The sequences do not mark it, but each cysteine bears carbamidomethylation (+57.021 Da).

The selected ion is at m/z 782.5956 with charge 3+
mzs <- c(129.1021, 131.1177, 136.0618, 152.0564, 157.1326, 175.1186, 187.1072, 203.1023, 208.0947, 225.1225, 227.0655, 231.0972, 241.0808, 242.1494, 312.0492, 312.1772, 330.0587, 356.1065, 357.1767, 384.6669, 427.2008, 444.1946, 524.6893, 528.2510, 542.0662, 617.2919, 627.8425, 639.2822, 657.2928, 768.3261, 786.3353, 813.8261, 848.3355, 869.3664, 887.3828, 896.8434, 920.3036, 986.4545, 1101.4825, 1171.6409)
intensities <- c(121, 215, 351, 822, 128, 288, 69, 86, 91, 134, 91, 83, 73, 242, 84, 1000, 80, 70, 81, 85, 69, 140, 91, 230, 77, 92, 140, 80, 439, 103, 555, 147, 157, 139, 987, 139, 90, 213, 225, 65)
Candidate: LQDS[+79.9663]S[+79.9663]S[+79.9663]EEEDVTEETDHR
Chance of being right: 95%
Modified residues: phosphorylation on S4, phosphorylation on S5 and phosphorylation on S6
Chemical formula: C82H131N24O50P3
Explained intensity: 62%
From protein: Nucleolar protein 8 (NOL8, Q76FK4)
Protein's organism: Homo sapiens
Measured neutral mass: 2344.765 Da
Residues whose order the peaks leave open: L1-Q2, S4-E9
Fragment annotation: y(1) (175.1186), internal-TE-CO (203.1023), b(2)-NH3 (225.1225), internal-TE (231.0972), b(2) (242.1494), y(2) (312.1772), b(3) (357.1767), y(6)-H2O 2+ (384.6669), y(3) (427.2008), y(7) 2+ (444.1946), y(4) (528.2510), y(5)-H2O (639.2822), y(5) (657.2928), y(6)-H2O (768.3261), y(6) (786.3353), y(7)-H2O (869.3664), y(7) (887.3828), y(8) (986.4545), y(9) (1101.4825)

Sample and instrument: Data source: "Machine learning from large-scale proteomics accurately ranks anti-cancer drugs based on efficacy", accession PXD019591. The analysed material came from Homo sapiens. Sample conditions: material: cancer cell line. Digested with trypsin. Measured on Q Exactive Plus.